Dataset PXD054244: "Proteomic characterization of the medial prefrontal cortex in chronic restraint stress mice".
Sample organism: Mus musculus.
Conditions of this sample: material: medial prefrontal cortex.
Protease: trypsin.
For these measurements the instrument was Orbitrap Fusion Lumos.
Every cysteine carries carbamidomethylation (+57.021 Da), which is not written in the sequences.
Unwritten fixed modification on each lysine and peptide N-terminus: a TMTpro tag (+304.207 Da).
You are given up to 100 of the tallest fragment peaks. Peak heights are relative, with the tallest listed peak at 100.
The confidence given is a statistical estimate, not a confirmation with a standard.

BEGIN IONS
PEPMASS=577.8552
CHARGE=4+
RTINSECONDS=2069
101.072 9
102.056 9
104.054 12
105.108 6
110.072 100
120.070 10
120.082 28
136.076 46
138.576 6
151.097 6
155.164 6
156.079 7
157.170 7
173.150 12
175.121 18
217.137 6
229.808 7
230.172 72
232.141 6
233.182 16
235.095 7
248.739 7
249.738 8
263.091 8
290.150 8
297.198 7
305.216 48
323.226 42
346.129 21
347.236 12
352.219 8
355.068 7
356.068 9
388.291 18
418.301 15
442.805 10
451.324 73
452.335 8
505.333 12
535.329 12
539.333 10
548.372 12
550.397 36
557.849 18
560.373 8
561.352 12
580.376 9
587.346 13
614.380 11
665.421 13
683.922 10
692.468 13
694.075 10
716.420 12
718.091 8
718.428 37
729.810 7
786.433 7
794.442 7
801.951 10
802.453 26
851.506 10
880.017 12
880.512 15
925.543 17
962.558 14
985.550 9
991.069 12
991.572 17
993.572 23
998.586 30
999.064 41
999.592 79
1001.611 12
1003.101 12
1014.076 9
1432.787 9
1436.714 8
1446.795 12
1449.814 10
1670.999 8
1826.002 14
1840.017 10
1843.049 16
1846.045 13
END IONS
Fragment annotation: 451.32 is y(1) +K, 550.40 is y(2) +V, 665.42 is y(3) +D, 925.54 is y(5) +PY, 442.81 is b(2) 2+ +FK, 557.85 is b(4) 2+ +ET, 614.38 is b(5) 2+ +L, 880.02 is b(9) 2+, 683.92 is b(6)-NH3 2+, 102.06 is immonium E, 120.08 is immonium F, 136.08 is immonium Y, 305.22 is cleaved tag, 880.51 is b(9) 2+ 13C
Peptide call: FKETLRPYDVK
Reliability: 99%
Could also be: -
PTMs: only the fixed ones
Molecular formula: C89[13C]21H177N19[15N]6O27
Theoretical neutral mass: 2307.3772 Da
Backbone bonds with an ion: 7 of 10
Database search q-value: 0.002
Measured neutral mass: 2307.392 Da